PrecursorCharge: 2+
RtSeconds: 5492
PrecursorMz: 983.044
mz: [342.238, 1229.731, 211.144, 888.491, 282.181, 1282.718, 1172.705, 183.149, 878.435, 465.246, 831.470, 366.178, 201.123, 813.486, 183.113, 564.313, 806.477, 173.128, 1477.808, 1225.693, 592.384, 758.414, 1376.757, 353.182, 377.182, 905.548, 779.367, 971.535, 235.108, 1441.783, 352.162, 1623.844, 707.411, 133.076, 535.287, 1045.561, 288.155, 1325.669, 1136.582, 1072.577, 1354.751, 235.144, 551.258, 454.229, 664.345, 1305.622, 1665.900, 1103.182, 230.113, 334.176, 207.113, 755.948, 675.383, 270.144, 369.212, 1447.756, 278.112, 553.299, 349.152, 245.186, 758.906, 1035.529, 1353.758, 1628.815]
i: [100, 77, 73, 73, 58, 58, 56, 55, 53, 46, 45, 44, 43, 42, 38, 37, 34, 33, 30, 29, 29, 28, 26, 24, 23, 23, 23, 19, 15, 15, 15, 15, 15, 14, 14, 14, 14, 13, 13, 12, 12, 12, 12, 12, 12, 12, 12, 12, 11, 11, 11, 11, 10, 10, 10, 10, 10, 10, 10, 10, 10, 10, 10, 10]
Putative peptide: VTVSTTM[Oxidation]GPGLVVDHLPLL (99%)
Intensity explained: 45%
Bond coverage: 12 of 18
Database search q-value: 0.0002
Protein: Large ribosomal subunit protein uL1 (rplA, A0A2K8U4H4)
Location: 212-230
Stretches of unproven order: V1-T2, S4-T5, P9-L11, H15-L16
Fragment assignments:
342.238 → y3
1229.731 → y12
282.181 → b3-H2O
1172.705 → y11
465.246 → internal-VDHL
366.178 → internal-DHL
201.123 → b2
183.113 → b2-H2O
806.477 → y7
173.128 → a2
1477.808 → y14
592.384 → y5
1376.757 → y13
905.548 → y8
352.162 → internal-VDH
1623.844 → b16
707.411 → y6
288.155 → internal-TVS
1665.900 → y16
270.144 → internal-TVS-H2O
369.212 → b4-H2O
245.186 → y2

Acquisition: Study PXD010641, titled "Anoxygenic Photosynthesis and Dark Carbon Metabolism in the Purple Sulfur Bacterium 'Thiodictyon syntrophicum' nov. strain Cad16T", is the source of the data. organism=Candidatus Thiodictyon syntrophicum str. Cad16. Conditions of this sample: strain: Cad16T; genome: GCA_002813775.1; material: cells from in situ dialysis bag culture; medium: autotrophic Pfennig's medium II; setting: Lake Cadagno chemocline, in situ. Enzyme used for proteolysis: trypsin. Run on Q Exactive, fragmented with HCD.